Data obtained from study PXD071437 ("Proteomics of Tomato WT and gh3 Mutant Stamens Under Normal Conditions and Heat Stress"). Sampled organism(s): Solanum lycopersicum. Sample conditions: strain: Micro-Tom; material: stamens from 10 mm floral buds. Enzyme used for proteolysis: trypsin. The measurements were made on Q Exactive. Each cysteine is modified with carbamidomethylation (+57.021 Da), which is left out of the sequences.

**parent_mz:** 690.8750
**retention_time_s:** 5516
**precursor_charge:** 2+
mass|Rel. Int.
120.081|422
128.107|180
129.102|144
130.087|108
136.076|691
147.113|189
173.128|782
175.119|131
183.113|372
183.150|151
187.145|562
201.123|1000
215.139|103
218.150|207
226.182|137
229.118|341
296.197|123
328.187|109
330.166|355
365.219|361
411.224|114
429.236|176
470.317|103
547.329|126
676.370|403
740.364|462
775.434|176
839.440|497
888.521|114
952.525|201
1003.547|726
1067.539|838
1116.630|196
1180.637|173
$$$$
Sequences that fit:
- VTIDLVEM[Oxidation]VFAK - near certain
Mods: oxidation on M8
Chemical formula: C63H105N13O19S
Theoretical neutral mass: 1379.7370 Da
Mass error: -1.2 ppm
Intensity explained: 87%
Bond coverage: 8 of 11
Ion assignments: 120.081 -> imm. F | 129.102 -> y_1-H2O | 130.087 -> y_1-NH3 | 147.113 -> y_1 | 173.128 -> a_2 | 183.113 -> b_2-H2O | 187.145 -> internal TI-CO | 201.123 -> b_2 | 215.139 -> internal TI | 218.150 -> y_2 | 229.118 -> internal ID | 296.197 -> b_3-H2O | 328.187 -> internal DLV | 330.166 -> internal TID | 365.219 -> y_3 | 411.224 -> b_4-H2O | 429.236 -> b_4 | 547.329 -> y_5-CH4SO | 676.370 -> y_6-CH4SO | 740.364 -> y_6 | 775.434 -> y_7-CH4SO | 839.440 -> y_7 | 888.521 -> y_8-CH4SO | 952.525 -> y_8 | 1003.547 -> y_9-CH4SO | 1067.539 -> y_9 | 1116.630 -> y_10-CH4SO | 1180.637 -> y_10